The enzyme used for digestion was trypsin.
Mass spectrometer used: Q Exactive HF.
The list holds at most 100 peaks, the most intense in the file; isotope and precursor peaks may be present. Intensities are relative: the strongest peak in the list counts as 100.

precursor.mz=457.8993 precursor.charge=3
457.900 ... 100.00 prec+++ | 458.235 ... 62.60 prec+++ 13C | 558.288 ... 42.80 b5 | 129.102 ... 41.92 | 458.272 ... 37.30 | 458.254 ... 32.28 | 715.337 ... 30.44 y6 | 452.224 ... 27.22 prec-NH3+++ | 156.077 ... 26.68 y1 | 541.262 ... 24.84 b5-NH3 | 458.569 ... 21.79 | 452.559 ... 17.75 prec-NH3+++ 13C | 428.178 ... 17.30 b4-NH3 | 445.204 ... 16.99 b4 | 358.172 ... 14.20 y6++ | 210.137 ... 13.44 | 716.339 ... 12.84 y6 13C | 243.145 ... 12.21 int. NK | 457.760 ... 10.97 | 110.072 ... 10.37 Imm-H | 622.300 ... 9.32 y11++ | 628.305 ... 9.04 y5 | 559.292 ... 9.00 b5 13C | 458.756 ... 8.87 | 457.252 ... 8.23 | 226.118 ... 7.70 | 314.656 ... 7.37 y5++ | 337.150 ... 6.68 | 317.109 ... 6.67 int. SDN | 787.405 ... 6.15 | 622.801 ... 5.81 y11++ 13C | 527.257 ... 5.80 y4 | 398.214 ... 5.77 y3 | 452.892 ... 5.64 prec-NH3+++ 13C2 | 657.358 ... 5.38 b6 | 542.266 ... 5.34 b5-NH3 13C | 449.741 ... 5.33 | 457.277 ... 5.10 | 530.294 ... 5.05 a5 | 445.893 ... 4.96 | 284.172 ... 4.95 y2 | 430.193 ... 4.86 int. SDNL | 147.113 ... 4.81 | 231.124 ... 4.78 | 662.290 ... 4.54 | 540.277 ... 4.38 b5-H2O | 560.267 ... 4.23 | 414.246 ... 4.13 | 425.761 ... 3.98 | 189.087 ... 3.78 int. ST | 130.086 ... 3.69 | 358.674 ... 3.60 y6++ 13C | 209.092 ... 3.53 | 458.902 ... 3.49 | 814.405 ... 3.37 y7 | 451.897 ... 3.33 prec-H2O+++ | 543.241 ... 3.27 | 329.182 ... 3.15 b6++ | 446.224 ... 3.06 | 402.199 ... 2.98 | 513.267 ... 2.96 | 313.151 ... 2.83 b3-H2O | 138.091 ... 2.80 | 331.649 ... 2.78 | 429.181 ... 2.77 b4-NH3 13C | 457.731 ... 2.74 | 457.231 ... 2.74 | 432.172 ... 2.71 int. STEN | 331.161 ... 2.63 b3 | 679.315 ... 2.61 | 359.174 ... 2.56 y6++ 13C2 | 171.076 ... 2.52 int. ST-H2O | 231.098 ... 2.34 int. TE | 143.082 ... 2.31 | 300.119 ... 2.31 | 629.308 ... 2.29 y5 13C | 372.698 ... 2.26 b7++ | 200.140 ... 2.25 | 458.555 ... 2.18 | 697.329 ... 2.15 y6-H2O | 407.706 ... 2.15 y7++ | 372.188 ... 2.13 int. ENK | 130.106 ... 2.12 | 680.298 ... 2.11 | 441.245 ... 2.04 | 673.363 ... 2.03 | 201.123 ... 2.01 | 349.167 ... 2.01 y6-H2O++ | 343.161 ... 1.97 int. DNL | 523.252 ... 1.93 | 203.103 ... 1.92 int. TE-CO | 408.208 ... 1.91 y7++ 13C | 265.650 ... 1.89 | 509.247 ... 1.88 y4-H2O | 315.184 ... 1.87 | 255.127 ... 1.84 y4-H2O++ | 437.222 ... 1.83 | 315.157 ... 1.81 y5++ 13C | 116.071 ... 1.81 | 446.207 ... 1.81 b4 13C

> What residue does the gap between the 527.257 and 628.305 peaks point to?
The residue matching the gap of 101.048 is threonine (T), residue mass 101.048.

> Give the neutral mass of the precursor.
Neutral mass = 3 × (m/z − 1.00728) = 1370.676 Da.

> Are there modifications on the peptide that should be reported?
No modification to report.

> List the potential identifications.
KSDNLVSTENKH (0.99)